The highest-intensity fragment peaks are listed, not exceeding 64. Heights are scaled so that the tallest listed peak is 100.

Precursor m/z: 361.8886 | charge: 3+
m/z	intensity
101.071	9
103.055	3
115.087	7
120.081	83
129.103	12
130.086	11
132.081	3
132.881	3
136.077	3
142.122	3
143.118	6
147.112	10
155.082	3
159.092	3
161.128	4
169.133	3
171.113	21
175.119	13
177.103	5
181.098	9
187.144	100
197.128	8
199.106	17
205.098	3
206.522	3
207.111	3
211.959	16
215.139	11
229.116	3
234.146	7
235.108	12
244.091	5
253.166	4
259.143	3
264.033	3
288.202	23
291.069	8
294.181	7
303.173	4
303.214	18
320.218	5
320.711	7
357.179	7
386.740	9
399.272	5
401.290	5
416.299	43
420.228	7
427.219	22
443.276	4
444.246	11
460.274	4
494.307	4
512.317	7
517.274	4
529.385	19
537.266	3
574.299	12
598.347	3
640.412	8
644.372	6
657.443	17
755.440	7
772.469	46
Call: PTIN(deam)QLIRK
Confidence: 0.99
PTMs: deamidation on N4
Chemical formula: C48H86N14O14
Calculated mass: 1082.6448 Da
Precursor error: -0.8 ppm
Protein's organism: Bacillus subtilis
Neutral mass: 1082.644 Da
Matched peaks: 147.11 y1; 303.21 y2; 416.30 y3; 529.39 y4; 657.44 y5; 772.47 y6; 386.74 y6++; 443.28 y7++; 199.11 b2; 427.22 b4; 129.10 y1-H2O; 130.09 y1-NH3; 399.27 y3-NH3; 640.41 y5-NH3; 320.71 y5-NH3++; 755.44 y6-NH3; 181.10 b2-H2O; 294.18 b3-H2O; 537.27 b5-H2O; 460.27 b8-H2O++; 171.11 a2; 357.18 int(IN(deam)Q); 101.07 immonium Q

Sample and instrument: The sample derives from Bacillus subtilis subsp. subtilis str. 168. Recorded for this sample: strain: 168. The proteins were cleaved with trypsin. Acquired on Q Exactive.